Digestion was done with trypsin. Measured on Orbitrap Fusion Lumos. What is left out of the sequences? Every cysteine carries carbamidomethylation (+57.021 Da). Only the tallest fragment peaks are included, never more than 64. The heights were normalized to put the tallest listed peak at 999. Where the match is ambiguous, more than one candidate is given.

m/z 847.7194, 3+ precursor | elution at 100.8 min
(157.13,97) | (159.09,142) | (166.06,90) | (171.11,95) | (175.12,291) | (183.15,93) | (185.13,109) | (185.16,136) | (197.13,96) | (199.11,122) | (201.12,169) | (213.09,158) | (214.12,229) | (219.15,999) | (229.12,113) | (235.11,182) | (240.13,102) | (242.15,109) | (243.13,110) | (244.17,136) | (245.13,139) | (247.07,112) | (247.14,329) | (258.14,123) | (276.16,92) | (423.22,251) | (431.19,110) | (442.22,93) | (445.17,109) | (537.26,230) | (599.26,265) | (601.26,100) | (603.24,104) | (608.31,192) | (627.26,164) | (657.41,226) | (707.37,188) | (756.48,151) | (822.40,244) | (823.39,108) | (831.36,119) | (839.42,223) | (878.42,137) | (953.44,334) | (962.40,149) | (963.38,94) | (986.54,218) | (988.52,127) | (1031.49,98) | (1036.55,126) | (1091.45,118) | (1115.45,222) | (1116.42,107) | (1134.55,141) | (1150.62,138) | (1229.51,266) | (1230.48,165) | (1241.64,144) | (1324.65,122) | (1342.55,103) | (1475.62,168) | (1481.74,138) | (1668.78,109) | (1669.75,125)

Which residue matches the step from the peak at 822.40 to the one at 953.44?
They sit 131.04 apart, and that matches methionine (M) (residue mass 131.04).

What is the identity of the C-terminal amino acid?
K, lysine.

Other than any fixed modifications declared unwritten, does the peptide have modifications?
No.

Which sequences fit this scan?
- FVIDCTHPFEDNIMDVANFEK | very strong

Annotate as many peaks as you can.
276.16 y2
423.22 y3
537.26 y4
608.31 y5
707.37 y6
822.40 y7
953.44 y8
1668.78 y14
1091.45 y18++
247.14 b2
1475.62 b12
258.14 y2-H2O
219.15 a2
603.24 int(PFEDN)

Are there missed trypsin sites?
It has none.

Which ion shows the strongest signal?
The peak at m/z 219.15 is the ion a2, which here means the first 2 residues (FV), charge 1+, minus CO.

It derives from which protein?
Large ribosomal subunit protein eL22 (g.14614, A0A1B6FU51, Cuerna arida), residues 60 to 80.

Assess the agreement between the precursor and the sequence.
The m/z calculates to 847.7190, so the error is +0.5 ppm.